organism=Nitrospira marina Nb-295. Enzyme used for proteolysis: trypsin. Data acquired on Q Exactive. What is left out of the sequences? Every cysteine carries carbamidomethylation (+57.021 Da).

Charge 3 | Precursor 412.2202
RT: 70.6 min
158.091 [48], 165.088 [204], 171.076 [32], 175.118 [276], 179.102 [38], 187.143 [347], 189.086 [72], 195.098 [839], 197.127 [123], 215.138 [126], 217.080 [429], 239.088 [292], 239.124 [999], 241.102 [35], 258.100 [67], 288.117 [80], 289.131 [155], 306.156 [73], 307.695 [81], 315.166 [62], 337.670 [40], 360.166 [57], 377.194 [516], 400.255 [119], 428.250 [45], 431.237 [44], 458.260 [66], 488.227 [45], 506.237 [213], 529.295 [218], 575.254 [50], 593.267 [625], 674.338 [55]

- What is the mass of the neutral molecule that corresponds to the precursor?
  The m/z less the proton mass (1.00728), all multiplied by 3, is 1233.639 Da.

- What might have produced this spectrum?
  TLKDAISEAMR
Match probability: 0.99
Alternative assignments: -

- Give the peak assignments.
  158.09 y1-NH3, 175.12 y1, 187.14 a2, 189.09 int SE-CO, 197.13 b2-H2O, 215.14 b2, 217.08 int SE, 288.12 int SEA, 289.13 y2-NH3, 306.16 y2, 315.17 int KDA, 360.17 y3-NH3, 377.19 y3, 428.25 int LKDA, 458.26 b4, 488.23 y4-H2O, 506.24 y4, 529.30 b5, 575.25 y5-H2O, 593.27 y5

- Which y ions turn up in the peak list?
  y1, y2, y3, y4 and y5.

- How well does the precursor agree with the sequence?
  Theoretical m/z = 412.2202, thus error = 0.0 ppm.